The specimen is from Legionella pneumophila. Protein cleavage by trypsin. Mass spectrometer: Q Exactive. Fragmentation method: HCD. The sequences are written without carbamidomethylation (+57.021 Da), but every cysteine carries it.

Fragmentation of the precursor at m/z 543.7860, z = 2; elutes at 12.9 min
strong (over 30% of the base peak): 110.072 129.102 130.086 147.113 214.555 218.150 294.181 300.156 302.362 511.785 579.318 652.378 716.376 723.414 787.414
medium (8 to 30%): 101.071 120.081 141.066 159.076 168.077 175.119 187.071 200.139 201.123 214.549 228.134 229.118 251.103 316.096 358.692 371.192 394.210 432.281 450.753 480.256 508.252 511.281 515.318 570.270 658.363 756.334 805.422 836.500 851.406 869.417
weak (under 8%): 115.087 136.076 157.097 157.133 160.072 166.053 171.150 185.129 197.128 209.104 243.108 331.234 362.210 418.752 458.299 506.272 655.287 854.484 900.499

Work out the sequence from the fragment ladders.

The precursor ion (m/z 543.7860, charge 2+) has a neutral mass of 1085.557 Da.

y-ion ladder, read starting at the C-terminus, from H2O plus a proton (19.018):
y1 147.113: +128.095 = K
y2 218.150: +71.037 = A
y3 331.234: +113.084 = L/I
y4 432.281: +101.047 = T
y5 579.318: +147.037 = M(+15.99)
y6 716.376: +137.058 = H
y7 787.414: +71.038 = A
y8 900.499: +113.085 = L/I
Last y -> MH+ (whole peptide): 186.07 = a gap consistent with W, or A + D, or E + G

b ladder from the N-terminus, baseline proton = 1.007:
b ion 187.071: +186.064 = a gap consistent with W, or A + D, or E + G
b ion 300.156: +113.085 = L/I
b ion 371.192: +71.036 = A
b ion 508.252: +137.060 = H
b ion 655.287: +147.035 = M(+15.99)
b ion 756.334: +101.047 = T
b ion 869.417: +113.083 = L/I
How far from the last b ion to MH+ minus water? 199.14 = a gap consistent with A + K

Partial sequence: (186.064 Da)LAHM[+15.9949]TLAK. Leu and Ile weigh the same, so both are written L.

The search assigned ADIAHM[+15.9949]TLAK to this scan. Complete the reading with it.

Gap 186.064 -> AD (186.064)
Whole peptide: calculated 1085.554 Da, measured 1085.557.

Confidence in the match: 99%
Fragment annotation: immonium H (110.072); y1-H2O+ (129.102); y1-NH3+ (130.086); y1+ (147.113); internal-IA-CO (157.133); a2+ (159.076); internal-IA (185.129); b2+ (187.071); y2-H2O+ (200.139); y2-NH3+ (201.123); internal-AH (209.104); y2+ (218.150); internal-DI (229.118); b3+ (300.156); y3+ (331.234); y6++ (358.692); y7-CH4SO++ (362.210); b4+ (371.192); y7++ (394.210); y8-CH4SO++ (418.752); y4+ (432.281); y8++ (450.753); a5+ (480.256); b5+ (508.252); p-CH4SO++ (511.785); y5-CH4SO+ (515.318); y5+ (579.318); y6-CH4SO+ (652.378); b6+ (655.287); y6+ (716.376); y7-CH4SO+ (723.414); b7+ (756.334); y7+ (787.414); b8-CH4SO+ (805.422); y8-CH4SO+ (836.500); b8-H2O+ (851.406); b8+ (869.417); y8+ (900.499)